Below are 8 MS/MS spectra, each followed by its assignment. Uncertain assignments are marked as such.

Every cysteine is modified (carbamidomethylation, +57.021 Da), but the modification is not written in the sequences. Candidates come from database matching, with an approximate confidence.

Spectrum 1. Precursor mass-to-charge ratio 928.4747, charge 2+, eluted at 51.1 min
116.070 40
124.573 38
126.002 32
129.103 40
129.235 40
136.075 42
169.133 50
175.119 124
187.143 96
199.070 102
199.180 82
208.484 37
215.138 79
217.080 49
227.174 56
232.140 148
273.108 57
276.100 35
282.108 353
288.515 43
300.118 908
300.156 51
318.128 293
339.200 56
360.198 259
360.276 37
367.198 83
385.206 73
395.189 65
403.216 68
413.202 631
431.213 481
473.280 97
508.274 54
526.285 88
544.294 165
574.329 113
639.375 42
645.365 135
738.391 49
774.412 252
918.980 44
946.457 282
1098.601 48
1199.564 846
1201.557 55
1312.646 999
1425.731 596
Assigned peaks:
- y1, 175.119
- y2, 232.140
- y3, 360.198
- y4, 473.280
- y5, 574.329
- y6, 645.365
- y7, 774.412
- y9, 946.457
- y12, 1199.564
- y13, 1312.646
- y14, 1425.731
- b2, 217.080
- b3, 318.128
- b4, 431.213
- b5, 544.294
- b2-H2O, 199.070
- b3-H2O, 300.118
- b4-H2O, 413.202
- b5-H2O, 526.285
- b6-H2O, 639.375
- a4, 403.216
- internal-TI-CO, 187.143
- internal-II-CO, 199.180
- internal-TI, 215.138
- internal-II, 227.174
- internal-ID[Dehydrated]GV, 367.198
Top candidate: DTTIIID[Dehydrated]GVGDEATIQGR [fairly high]
Modified residues: dehydration on D7; Precursor error: +1.4 ppm; Explained intensity: 84%

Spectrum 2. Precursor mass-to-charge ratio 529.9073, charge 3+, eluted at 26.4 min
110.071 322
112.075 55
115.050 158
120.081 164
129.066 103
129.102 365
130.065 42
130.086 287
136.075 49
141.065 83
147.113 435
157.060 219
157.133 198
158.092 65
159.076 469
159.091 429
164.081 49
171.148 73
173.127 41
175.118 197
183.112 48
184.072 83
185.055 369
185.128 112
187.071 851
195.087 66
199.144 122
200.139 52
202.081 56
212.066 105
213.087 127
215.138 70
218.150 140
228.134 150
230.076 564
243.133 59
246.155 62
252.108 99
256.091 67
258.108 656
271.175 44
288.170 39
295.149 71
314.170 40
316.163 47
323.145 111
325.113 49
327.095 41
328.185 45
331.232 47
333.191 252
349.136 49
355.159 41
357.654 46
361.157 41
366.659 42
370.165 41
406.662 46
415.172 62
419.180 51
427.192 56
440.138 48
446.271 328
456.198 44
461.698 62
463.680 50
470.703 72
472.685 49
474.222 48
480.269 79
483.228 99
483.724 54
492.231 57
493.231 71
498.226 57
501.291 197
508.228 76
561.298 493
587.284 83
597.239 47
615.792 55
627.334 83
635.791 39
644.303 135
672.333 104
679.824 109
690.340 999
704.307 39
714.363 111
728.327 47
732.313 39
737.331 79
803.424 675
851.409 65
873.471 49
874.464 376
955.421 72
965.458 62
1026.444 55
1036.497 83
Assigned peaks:
- y1, 147.113
- y2, 333.191
- y3, 480.269
- y4, 627.334
- y4++, 314.170
- y5, 714.363
- y6, 851.409
- y7, 965.458
- y7++, 483.228
- y8, 1036.497
- y9++, 587.284
- y10++, 615.792
- y11++, 644.303
- y12++, 679.824
- y13++, 737.331
- b2, 230.076
- y1-H2O, 129.102
- y1-NH3, 130.086
- y2-NH3, 316.163
- y7-H2O++, 474.222
- y11-NH3++, 635.791
- y13-H2O++, 728.327
- b2-H2O, 212.066
- b10-NH3++, 472.685
- a2, 202.081
- internal-GGH, 252.108
- internal-HAN, 323.145
- Imm-H, 110.071
- Imm-F, 120.081
- Imm-W, 159.091
Top candidate: NN[Deamidated]AGGHANHSFFWK [fairly high]; N[Deamidated]NAGGHANHSFFWK [very low]
Modified residues: deamidation on N2; Precursor error: -0.9 ppm; Explained intensity: 32%

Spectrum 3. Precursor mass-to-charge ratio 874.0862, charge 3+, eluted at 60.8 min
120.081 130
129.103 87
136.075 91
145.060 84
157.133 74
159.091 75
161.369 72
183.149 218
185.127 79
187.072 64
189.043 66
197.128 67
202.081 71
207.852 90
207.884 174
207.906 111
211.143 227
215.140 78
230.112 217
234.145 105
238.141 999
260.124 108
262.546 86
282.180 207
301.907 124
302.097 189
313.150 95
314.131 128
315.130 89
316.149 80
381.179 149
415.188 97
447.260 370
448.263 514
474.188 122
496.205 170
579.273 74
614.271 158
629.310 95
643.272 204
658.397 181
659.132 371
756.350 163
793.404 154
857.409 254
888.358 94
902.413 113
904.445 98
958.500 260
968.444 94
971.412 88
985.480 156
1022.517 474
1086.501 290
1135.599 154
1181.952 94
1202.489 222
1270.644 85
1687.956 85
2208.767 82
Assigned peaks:
- y2, 234.145
- y3, 381.179
- y4, 496.205
- y5, 643.272
- y6, 756.350
- y7, 857.409
- y8, 985.480
- y9, 1086.501
- y11, 1270.644
- y1-H2O, 129.103
- y5-CH4SO, 579.273
- y7-CH4SO, 793.404
- y8-NH3, 968.444
- y9-CH4SO, 1022.517
- y10-CH4SO, 1135.599
- b3-H2O, 313.150
- b3-NH3, 314.131
- internal-ATS, 260.124
- Imm-F, 120.081
Top candidate: DSKDANSDATSGSLALTQTIFDM[Oxidation]SK selected as M+1 [fairly high]
Modified residues: oxidation on M23; Explained intensity: 32%

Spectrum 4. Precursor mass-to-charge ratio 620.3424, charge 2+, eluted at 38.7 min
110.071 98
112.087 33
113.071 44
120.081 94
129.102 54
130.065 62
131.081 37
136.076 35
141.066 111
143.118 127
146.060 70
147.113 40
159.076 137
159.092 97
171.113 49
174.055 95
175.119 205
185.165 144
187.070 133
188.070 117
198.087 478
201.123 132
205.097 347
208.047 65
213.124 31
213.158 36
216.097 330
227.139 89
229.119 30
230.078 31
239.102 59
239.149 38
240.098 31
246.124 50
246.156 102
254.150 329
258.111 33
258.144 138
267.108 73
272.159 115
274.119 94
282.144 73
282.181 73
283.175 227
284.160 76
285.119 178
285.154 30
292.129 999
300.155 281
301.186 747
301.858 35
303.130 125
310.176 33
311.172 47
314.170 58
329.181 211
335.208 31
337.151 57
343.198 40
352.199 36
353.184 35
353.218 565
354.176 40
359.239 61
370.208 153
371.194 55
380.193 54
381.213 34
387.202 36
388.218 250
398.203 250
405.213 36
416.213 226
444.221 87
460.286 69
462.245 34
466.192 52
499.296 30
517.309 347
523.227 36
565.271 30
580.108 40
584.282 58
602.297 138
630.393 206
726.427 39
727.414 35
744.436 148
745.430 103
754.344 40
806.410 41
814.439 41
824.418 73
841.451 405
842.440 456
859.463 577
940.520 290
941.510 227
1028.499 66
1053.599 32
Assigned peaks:
- y1, 175.119
- y2, 246.156
- y3, 359.239
- y4, 460.286
- y5, 517.309
- y6, 630.393
- y7, 744.436
- y8, 841.451
- y9, 940.520
- y10, 1053.599
- b2, 187.070
- b3, 300.155
- y5-H2O, 499.296
- y7-H2O, 726.427
- y7-NH3, 727.414
- y8-NH3, 824.418
- y9-NH3++, 462.245
- b3-H2O, 282.144
- b4-H2O, 381.213
- a2, 159.076
- a3, 272.159
- internal-NLG, 285.154
- internal-LVN[Ammonia-loss], 310.176
- internal-GTIA, 343.198
- Imm-R-NH3, 112.087
Top candidate: ADLVN[Ammonia-loss]NLGTIAR [medium]

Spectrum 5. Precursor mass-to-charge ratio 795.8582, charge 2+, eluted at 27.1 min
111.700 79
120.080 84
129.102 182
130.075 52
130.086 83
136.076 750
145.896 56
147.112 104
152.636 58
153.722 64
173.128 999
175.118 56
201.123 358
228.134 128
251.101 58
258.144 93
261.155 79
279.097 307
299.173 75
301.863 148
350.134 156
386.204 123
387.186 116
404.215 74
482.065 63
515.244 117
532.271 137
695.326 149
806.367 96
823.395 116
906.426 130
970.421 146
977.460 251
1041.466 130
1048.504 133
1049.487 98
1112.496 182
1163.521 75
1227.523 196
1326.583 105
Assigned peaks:
- y1, 147.112
- y3, 404.215
- y4, 532.271
- y5, 695.326
- y6, 823.395
- y7, 970.421
- y8, 1041.466
- y9, 1112.496
- y10, 1227.523
- b2, 201.123
- y1-H2O, 129.102
- y1-NH3, 130.086
- y2-H2O, 258.144
- y3-H2O, 386.204
- y3-NH3, 387.186
- y4-NH3, 515.244
- y6-NH3, 806.367
- y7-CH4SO, 906.426
- y8-CH4SO, 977.460
- y9-CH4SO, 1048.504
- y10-CH4SO, 1163.521
- y11-CH4SO, 1326.583
- a2, 173.128
- internal-YD-CO, 251.101
- internal-YD, 279.097
- internal-YDA, 350.134
- Imm-Y, 136.076
Top candidate: SIYDAAM[Oxidation]QYQQEK [high]
Modified residues: oxidation on M7; Precursor error: -0.8 ppm; Explained intensity: 84%

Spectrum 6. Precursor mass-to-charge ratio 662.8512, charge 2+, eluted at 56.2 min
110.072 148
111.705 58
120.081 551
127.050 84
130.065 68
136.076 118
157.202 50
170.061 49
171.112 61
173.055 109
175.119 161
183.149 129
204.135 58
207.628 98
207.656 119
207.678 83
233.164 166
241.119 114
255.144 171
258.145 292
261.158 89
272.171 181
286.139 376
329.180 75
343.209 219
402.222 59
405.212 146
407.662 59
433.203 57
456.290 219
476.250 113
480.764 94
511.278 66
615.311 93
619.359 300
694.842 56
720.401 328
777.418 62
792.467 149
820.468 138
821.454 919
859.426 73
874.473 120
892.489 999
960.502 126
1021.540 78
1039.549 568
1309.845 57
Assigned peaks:
- y1, 175.119
- y2, 272.171
- y3, 343.209
- y4, 456.290
- y5, 619.359
- y6, 720.401
- y7, 821.454
- y8, 892.489
- y9, 1039.549
- b2, 173.055
- b3, 286.139
- b4, 433.203
- y2-NH3, 255.144
- y7-H2O++, 402.222
- y8-H2O, 874.473
- y9-H2O, 1021.540
- y9-H2O++, 511.278
- a3, 258.145
- a4, 405.212
- internal-GL, 171.112
- internal-LF-CO, 233.164
- internal-LF, 261.158
- Imm-F, 120.081
- Imm-Y, 136.076
Top candidate: N[Deamidated]GLFATTYLAPR [high]
Modified residues: deamidation on N1; Precursor error: +4.2 ppm; Explained intensity: 75%

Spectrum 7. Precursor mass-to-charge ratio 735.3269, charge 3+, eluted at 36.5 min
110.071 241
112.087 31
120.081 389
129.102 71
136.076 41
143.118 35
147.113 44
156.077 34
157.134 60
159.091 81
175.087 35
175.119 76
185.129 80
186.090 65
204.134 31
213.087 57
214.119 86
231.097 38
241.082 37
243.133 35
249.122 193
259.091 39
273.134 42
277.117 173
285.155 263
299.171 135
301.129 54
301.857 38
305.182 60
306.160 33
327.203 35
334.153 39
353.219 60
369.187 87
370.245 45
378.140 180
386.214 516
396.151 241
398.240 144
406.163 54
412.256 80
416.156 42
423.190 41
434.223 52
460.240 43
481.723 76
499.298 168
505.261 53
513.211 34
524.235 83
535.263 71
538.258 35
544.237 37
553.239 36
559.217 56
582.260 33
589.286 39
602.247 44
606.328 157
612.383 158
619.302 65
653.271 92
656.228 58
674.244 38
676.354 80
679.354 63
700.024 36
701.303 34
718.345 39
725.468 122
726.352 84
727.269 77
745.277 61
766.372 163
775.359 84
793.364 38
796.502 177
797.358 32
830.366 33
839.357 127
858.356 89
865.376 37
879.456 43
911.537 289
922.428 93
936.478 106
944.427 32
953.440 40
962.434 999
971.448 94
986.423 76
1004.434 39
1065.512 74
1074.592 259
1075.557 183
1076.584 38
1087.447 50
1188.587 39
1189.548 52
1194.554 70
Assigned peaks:
- y1, 147.113
- y3, 423.190
- y4, 524.235
- y5, 653.271
- y6, 839.357
- y7, 986.423
- b5, 602.247
- b6, 701.303
- b9, 1004.434
- b10++, 553.239
- y1-H2O, 129.102
- y3-NH3, 406.163
- y4-CH4SO, 460.240
- y6-CH4SO, 775.359
- y7-CH4SO, 922.428
- y13-NH3++, 793.364
- b10-H2O, 1087.447
- b10-H2O++, 544.237
- a2, 143.118
- Imm-H, 110.071
- Imm-F, 120.081
- Imm-W, 159.091
Top candidate: VAMHM[Dioxidation]VSSETLFWETM[Oxidation]EK [low]; VAM[Dioxidation]HMVSSETLFWETM[Oxidation]EK [very low]

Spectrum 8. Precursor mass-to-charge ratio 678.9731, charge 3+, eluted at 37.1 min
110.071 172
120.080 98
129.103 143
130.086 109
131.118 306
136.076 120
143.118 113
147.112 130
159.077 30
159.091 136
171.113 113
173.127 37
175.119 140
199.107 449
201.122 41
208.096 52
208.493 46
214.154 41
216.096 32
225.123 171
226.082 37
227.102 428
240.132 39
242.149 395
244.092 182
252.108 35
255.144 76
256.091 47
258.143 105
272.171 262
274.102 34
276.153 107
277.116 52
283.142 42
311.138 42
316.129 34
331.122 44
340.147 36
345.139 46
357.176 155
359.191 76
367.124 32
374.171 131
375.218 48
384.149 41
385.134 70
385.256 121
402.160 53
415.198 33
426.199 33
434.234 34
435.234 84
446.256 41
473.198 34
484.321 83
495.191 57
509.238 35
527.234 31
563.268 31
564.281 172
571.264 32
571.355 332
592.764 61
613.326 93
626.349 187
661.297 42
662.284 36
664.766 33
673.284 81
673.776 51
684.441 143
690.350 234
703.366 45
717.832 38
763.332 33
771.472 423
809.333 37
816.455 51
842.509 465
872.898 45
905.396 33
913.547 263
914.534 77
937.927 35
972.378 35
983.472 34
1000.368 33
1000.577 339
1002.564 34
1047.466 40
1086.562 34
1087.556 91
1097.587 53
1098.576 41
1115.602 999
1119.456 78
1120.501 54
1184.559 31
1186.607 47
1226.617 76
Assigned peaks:
- y1, 147.112
- y2, 276.153
- y3, 375.218
- y4, 446.256
- y6, 690.350
- y9, 1047.466
- y10, 1184.559
- y10++, 592.764
- b2, 227.102
- b3, 374.171
- b10++, 673.284
- y1-H2O, 129.103
- y1-NH3, 130.086
- y2-H2O, 258.143
- y6-CH4SO, 626.349
- y9-CH4SO, 983.472
- b10-NH3++, 664.766
- a2, 199.107
- internal-PM[Oxidation]A, 316.129
- internal-PM[Oxidation]AV, 415.198
- internal-HNQD, 495.191
- Imm-H, 110.071
- Imm-F, 120.080
- Imm-Y, 136.076
- Imm-W, 159.091
Top candidate: PEFYWQHNQDPM[Oxidation]AVEK [fairly high]
Modified residues: oxidation on M12; Precursor error: +1.6 ppm; Explained intensity: 28%

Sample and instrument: Enzymatic digestion was performed using trypsin. Instrument used: Q Exactive. Fragmentation used: HCD.